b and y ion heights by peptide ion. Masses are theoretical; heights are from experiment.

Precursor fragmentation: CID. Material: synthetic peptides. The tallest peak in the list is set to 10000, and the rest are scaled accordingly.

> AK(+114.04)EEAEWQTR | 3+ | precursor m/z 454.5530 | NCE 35
386.677, 10000 b6++
590.305, 9600 y4
295.656, 8799 y4++
404.225, 7798 y3
443.225, 7002 b3
479.717, 6602 b7++
772.347, 6001 b6
276.167, 4099 y2
543.746, 3701 b8++
643.305, 2600 b5
322.156, 2500 b5++
572.267, 2300 b4
314.182, 1801 b2
360.177, 1500 y5++
286.637, 1300 b4++
719.347, 1300 y5
594.270, 900 b9++
395.696, 800 y6++
524.738, 800 y8++
175.119, 600 y1
645.807, 500 y9++
202.616, 400 y3++
157.595, 200 b2++
958.427, 200 b7
790.384, 100 y6

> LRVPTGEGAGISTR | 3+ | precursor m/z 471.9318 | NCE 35
441.246, 10000 b9++
533.304, 5698 y5
363.199, 4299 y3
526.298, 4199 b11++
466.314, 1300 b4
569.814, 1300 b12++
377.216, 1100 b7++
405.727, 900 b8++
661.363, 700 y7
276.167, 600 y2
331.185, 600 y7++
753.425, 600 b7
604.341, 400 y6
810.447, 400 b8
238.645, 300 y4++
267.156, 300 y5++
302.674, 300 y6++
476.283, 300 y4
881.484, 300 b9
938.505, 300 b10
424.217, 200 y9++
567.361, 200 b5
620.338, 200 b13++
369.261, 100 b3
572.801, 100 y12++
624.383, 100 b6

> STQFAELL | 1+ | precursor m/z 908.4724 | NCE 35
777.378, 10000 b7
664.294, 3101 b6
535.251, 800 b5
720.393, 500 y6
464.214, 300 b4
592.334, 300 y5

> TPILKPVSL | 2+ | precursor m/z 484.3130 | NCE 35
433.789, 10000 y8++
656.434, 5698 y6
769.518, 4900 y7
543.350, 4800 y5
385.263, 2800 y7++
749.492, 2700 b7
312.192, 2400 b3
199.108, 1899 b2
425.276, 1801 b4
219.134, 1700 y2
415.255, 1500 y4
836.524, 1300 b8
418.766, 1200 b8++
553.371, 500 b5
375.250, 300 b7++
866.571, 300 y8

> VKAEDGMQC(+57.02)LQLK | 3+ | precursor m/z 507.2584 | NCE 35
661.370, 10000 y5
430.203, 6499 b8++
687.331, 4700 b12++
731.339, 4700 b7
395.218, 4399 y6++
789.429, 4199 y6
630.789, 3701 b11++
501.340, 2700 y4
388.255, 2600 y3
260.197, 2400 y2
366.173, 2400 b7++
566.760, 1700 b10++
646.802, 1400 y11++
331.189, 1200 y5++
489.249, 1200 y8++
600.299, 1200 b6
543.277, 1000 b5
546.762, 1000 y9++
428.250, 900 b4
228.171, 800 b2
859.398, 800 b8
710.850, 600 y12++
460.738, 500 y7++
147.113, 300 y1
611.284, 200 y10++
1132.513, 200 b10
272.142, 100 b5++
300.653, 100 b6++

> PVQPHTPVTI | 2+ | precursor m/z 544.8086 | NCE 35
479.261, 10000 b9++
429.271, 9302 y4
856.468, 5601 b8
764.430, 5498 y7
325.187, 4199 b3
660.346, 3999 b6
233.150, 3401 y2
892.489, 3000 y8
530.318, 2200 y5
197.128, 2000 b2
957.515, 1500 b9
559.299, 1300 b5
280.153, 400 b5++
379.203, 400 b7++
446.748, 400 y8++
667.377, 400 y6
422.240, 300 b4
991.557, 300 y9
332.218, 200 y3
496.282, 100 y9++

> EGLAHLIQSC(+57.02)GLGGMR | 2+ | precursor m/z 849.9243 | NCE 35
1078.513, 10000 y10
965.429, 7700 y9
1191.597, 6299 y11
664.832, 4399 y12++
621.336, 3601 b6
837.371, 3401 y8
734.420, 3201 b7
1328.656, 1899 y12
785.403, 1801 y15++
700.350, 1700 y13++
508.251, 1500 b5
750.339, 1500 y7
590.308, 1100 y6
420.202, 900 y4
862.478, 900 b8
1279.646, 800 b12
949.510, 700 b9
1109.541, 500 b10
756.892, 400 y14++
1524.730, 400 b15
533.286, 300 y5
1336.668, 300 b13
363.181, 200 y3
1166.562, 200 b11
1399.693, 200 y13
300.155, 100 b3

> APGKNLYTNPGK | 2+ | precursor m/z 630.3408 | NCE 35
594.822, 10000 y11++
906.468, 7598 y8
959.495, 6499 b9
301.187, 5498 y3
679.341, 4099 y6
546.296, 3601 y10++
792.425, 3000 y7
581.341, 2600 b6
516.278, 2500 y5
1091.584, 2300 y10
744.404, 2100 b7
354.214, 1801 b4
415.230, 1400 y4
517.785, 1400 y9++
845.452, 1300 b8
1113.569, 1000 b11
468.257, 800 b5
1034.563, 600 y9
204.134, 500 y2
528.777, 500 b10++
557.288, 500 b11++
226.119, 400 b3
372.706, 300 b7++
1056.547, 200 b10
291.174, 100 b6++
396.716, 100 y7++
480.251, 100 b9++

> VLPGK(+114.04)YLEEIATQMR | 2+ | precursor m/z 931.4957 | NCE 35
825.419, 10000 y13++
606.303, 900 y5
535.266, 700 y4
1253.620, 700 y10
719.387, 500 y6
881.961, 500 y14++
848.429, 400 y7
977.472, 400 y8
1090.556, 400 y9
1327.726, 400 b11
885.519, 300 b7
1256.688, 300 b10
434.218, 200 y3
609.372, 200 b5
748.382, 200 y11++
772.435, 200 b6
1143.604, 200 b9
1428.773, 200 b12
1649.832, 200 y13
306.159, 100 y2
776.893, 100 y12++
1014.562, 100 b8
1556.832, 100 b13
1687.872, 100 b14

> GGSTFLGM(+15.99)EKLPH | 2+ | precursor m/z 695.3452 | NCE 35
1137.561, 10000 b11
827.408, 6890 y7
253.130, 3777 y2
940.492, 3110 y8
1024.477, 2222 b10
617.810, 1555 b12++
544.284, 1111 y9++
594.808, 1111 y10++
366.214, 889 y3
414.208, 889 y7++
494.309, 889 y4
623.351, 889 y5
638.324, 889 y11++
770.387, 889 y6
470.750, 667 y8++
563.282, 667 b6
666.834, 667 y12++
896.382, 667 b9
1087.560, 667 y9
1234.614, 667 b12
450.198, 444 b5
1188.608, 222 y10

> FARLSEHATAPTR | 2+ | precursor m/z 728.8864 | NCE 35
753.400, 10000 y7
704.373, 7500 b6
1084.553, 7300 b10
1082.559, 5200 y10
969.475, 4099 y9
616.341, 3000 y6
375.214, 2400 b3
545.304, 2200 y5
373.219, 2000 y3
444.257, 1500 y4
619.834, 1500 y11++
841.432, 1500 b7
882.443, 1500 y8
912.469, 1400 b8
1013.516, 1100 b9
655.352, 1000 y12++
1282.654, 1000 b12
541.783, 900 y10++
575.330, 800 b5
641.831, 700 b12++
542.780, 600 b10++
1238.660, 400 y11
485.241, 300 y9++
488.298, 300 b4
507.262, 300 b9++
219.113, 200 b2
377.204, 200 y7++
421.219, 200 b7++
591.307, 200 b11++
276.167, 100 y2

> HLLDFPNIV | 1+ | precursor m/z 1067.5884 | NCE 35
950.509, 10000 b8
626.330, 7798 b5
589.334, 1600 y5
837.425, 1600 b7
479.261, 1300 b4
442.266, 1100 y4
817.445, 600 y7
930.529, 400 y8
723.382, 300 b6
364.234, 200 b3
704.361, 100 y6

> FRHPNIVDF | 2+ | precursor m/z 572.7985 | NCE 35
490.259, 10000 b8++
432.746, 2900 b7++
383.211, 2500 b6++
979.511, 1899 b8
441.236, 1300 b3
765.415, 1300 b6
864.484, 1100 b7
326.669, 800 b5++
704.361, 800 y6
281.113, 700 y2
166.086, 600 y1
499.264, 600 y8++
304.177, 500 b2
652.331, 400 b5
841.420, 400 y7
380.182, 300 y3
538.288, 200 b4
493.266, 100 y4

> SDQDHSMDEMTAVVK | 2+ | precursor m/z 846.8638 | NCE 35
1110.517, 10000 y10
745.834, 4900 y13++
777.417, 4900 y7
624.292, 4800 y11++
916.310, 4700 b8
1447.546, 4600 b13
1023.485, 4500 y9
674.743, 3501 b12++
583.211, 3301 b5
892.444, 3101 y8
1247.576, 3000 y11
670.243, 2600 b6
1348.478, 2500 b12
1546.615, 2400 b14
555.762, 2100 y10++
1045.353, 1899 b9
801.283, 1801 b7
648.375, 1700 y6
724.277, 1500 b13++
1176.393, 1500 b10
517.334, 1400 y5
681.805, 1400 y12++
803.348, 1400 y14++
1362.603, 1100 y12
416.287, 1000 y4
639.224, 1000 b11++
1277.441, 900 b11
345.250, 700 y3
773.811, 700 b14++
246.181, 500 y2
446.152, 500 b4
523.180, 400 b9++
588.700, 300 b10++
331.125, 200 b3
446.726, 200 y8++
458.659, 200 b8++
389.212, 100 y7++
512.246, 100 y9++